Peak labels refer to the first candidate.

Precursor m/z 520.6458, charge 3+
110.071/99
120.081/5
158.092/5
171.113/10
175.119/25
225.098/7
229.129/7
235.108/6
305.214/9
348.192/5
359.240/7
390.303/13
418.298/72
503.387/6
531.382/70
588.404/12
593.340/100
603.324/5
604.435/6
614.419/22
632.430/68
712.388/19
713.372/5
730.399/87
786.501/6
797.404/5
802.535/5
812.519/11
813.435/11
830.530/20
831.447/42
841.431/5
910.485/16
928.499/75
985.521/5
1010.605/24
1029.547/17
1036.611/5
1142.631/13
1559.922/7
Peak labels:
110.071	H immonium
120.081	F immonium
158.092	y_1-NH3
175.119	y_1
225.098	internal HS
229.129	y_2-NH3
235.108	internal SF
305.214	whole tag
348.192	internal SFL
359.240	y_3
390.303	a_1
418.298	b_1
503.387	a_2
531.382	b_2
593.340	y_5
604.435	a_3
614.419	b_3-H2O
632.430	b_3
712.388	y_6-H2O
713.372	y_6-NH3
730.399	y_6
802.535	a_5
812.519	b_5-H2O
813.435	y_7-H2O
830.530	b_5
831.447	y_7
910.485	y_8-H2O
928.499	y_8
1029.547	y_9
1036.611	b_7-H2O
1142.631	y_10
1559.922	precursor
Peptide: (+304.21)-LLTPTHSFLAR
Probability: 0.99
Chemical formula: C66[13C]7H119N17[15N]2O18
Calculated monoisotopic mass: 1558.9156 Da
Precursor error: -0.0 ppm
Backbone bonds with an ion: 8 of 10
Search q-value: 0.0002
Neutral mass: 1558.916 Da
Residues whose order the peaks leave open: S7-F8, L9-A10

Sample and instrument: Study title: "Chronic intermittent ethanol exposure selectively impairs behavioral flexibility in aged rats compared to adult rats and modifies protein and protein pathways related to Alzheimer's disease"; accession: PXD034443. Source species: Rattus norvegicus. Recorded for this sample: material: hippocampus; time: young adult (8 weeks old at start); tmt mix: ethanol gavage and water gavage rats; fraction: 21. Protein digestion was performed with trypsin. The mass spectrometer was Q Exactive HF.